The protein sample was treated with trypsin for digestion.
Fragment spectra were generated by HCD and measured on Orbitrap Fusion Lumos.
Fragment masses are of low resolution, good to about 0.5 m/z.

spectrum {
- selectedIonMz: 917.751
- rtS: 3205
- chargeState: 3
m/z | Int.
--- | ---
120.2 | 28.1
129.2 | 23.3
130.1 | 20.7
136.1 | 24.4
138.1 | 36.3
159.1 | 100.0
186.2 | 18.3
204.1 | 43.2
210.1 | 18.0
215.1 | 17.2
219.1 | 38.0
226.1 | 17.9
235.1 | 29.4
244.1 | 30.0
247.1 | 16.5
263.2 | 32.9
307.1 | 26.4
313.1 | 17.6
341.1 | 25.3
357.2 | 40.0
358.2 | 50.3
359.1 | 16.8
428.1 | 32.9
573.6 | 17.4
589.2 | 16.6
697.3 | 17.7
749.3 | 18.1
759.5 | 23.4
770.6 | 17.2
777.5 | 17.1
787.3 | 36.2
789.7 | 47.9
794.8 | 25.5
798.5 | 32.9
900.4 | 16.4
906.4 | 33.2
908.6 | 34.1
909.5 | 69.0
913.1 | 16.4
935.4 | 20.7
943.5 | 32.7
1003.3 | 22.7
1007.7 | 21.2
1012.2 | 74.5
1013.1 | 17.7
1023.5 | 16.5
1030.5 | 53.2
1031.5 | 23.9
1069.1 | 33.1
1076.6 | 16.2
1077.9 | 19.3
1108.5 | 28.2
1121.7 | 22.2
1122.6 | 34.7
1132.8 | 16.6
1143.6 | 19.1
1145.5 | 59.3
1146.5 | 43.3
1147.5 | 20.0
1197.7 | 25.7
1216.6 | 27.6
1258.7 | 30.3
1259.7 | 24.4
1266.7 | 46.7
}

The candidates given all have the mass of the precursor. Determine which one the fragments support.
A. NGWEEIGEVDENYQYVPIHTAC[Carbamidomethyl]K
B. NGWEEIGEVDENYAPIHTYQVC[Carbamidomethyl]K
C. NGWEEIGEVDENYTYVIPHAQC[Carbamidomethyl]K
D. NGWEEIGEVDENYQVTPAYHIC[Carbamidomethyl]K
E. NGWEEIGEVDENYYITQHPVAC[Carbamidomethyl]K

B, which is NGWEEIGEVDENYAPIHTYQVC[Carbamidomethyl]K.

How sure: confident, 99%
Fragment assignments: 129.2 = y1-H2O | 136.1 = Y immonium | 159.1 = W immonium | 307.1 = y2 | 341.1 = b3-NH3 | 358.2 = b3 | 359.1 = b3+i | 573.6 = y9(2+) | 697.3 = y5 | 759.5 = b13-H2O(2+) | 798.5 = y6 | 935.4 = y7 | 1012.2 = y17(2+) | 1145.5 = y9 | 1146.5 = y9+i | 1197.7 = y20(2+) | 1216.6 = y10 | 1258.7 = b11 | 1259.7 = b11+i